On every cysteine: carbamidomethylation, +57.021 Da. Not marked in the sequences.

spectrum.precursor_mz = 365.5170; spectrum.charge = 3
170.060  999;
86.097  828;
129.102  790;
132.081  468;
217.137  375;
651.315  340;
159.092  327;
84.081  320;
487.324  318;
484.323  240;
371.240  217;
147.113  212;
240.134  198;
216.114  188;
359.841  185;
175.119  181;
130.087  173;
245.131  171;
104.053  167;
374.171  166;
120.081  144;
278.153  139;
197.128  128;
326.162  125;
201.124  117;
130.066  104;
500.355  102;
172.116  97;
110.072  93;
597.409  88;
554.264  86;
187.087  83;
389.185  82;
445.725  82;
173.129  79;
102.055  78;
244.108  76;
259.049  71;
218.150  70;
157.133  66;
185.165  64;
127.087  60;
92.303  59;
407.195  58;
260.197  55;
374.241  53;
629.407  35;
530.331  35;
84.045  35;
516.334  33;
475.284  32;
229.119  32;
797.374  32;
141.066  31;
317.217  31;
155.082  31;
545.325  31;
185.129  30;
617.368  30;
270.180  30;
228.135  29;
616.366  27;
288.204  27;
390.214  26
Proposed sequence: WEKPFEMK
How sure: secure, 99%
Modifications: none; Mass error: +2.3 ppm; Matched intensity: 37%; Backbone bonds with an ion: 6 of 7; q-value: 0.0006; Taxon: Bos taurus; Neutral mass: 1093.529 Da; Stretches of unproven order: W1-E2
Fragment ions:
  147.113 y1 +K
  278.153 y2 +M
  407.195 y3 +E
  554.264 y4 +F
  651.315 y5 +P
  326.162 y5^2
  390.214 y6^2 +K
  129.102 y1-H2O
  130.087 y1-NH3
  389.185 y3-H2O
  445.725 y7-H2O^2
  359.841 precursor-NH3^3
  374.171 internal-PFE
  84.045 imm E-H2O
  84.081 imm K-NH3
  102.055 imm E
  104.053 imm M
  120.081 imm F
  159.092 imm W

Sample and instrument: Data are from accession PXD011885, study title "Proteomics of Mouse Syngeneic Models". The sample comes from Mus musculus. Sample conditions: strain: EMT6; tumor type: breast cancer; extract: membrane-enriched fraction. Peptides were generated by digestion with trypsin. Spectra were recorded on Q Exactive using HCD fragmentation.